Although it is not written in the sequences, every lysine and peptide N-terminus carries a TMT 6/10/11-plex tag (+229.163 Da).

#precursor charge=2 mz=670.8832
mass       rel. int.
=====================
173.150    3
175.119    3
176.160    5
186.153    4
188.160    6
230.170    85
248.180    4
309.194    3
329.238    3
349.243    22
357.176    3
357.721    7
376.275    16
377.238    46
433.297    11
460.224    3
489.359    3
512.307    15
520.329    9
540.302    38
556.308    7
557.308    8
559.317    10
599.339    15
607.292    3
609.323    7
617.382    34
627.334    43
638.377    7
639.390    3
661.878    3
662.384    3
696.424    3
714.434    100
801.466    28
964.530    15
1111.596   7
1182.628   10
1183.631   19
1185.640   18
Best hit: FYSPPSGK
Reliability: confident, 99%
Competing matches: nothing close
Calculated mass: 1339.7542 Da; Explained intensity: 80%; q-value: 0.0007; From protein: Apoptosis inhibitor 5 homolog (cass, Q9V431); Residues: 491-498; Protein's organism: Drosophila melanogaster; Order taken from the database: none
Annotation:
| m/z | ion |
|---|---|
| 230.170 | intact tag |
| 309.194 | y4^2+ |
| 349.243 | a1 |
| 357.721 | y5^2+ |
| 376.275 | y1 |
| 377.238 | b1 |
| 433.297 | y2 |
| 512.307 | a2 |
| 520.329 | y3 |
| 540.302 | b2 |
| 599.339 | a3 |
| 609.323 | b3-H2O |
| 617.382 | y4 |
| 627.334 | b3 |
| 661.878 | precursor-H2O^2+ |
| 662.384 | precursor-H2O^2+ M+1 |
| 696.424 | y5-H2O |
| 714.434 | y5 |
| 801.466 | y6 |
| 964.530 | y7 |

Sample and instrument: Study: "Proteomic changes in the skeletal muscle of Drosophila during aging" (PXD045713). The sample was taken from Drosophila melanogaster. Sample details: run type: fraction series; strain: w1118; material: thorax (skeletal muscle), male; mixed conditions: age 1 week and 8 weeks; fraction: 7. Proteolysis was carried out with trypsin. Data were collected with HCD fragmentation on Orbitrap Fusion.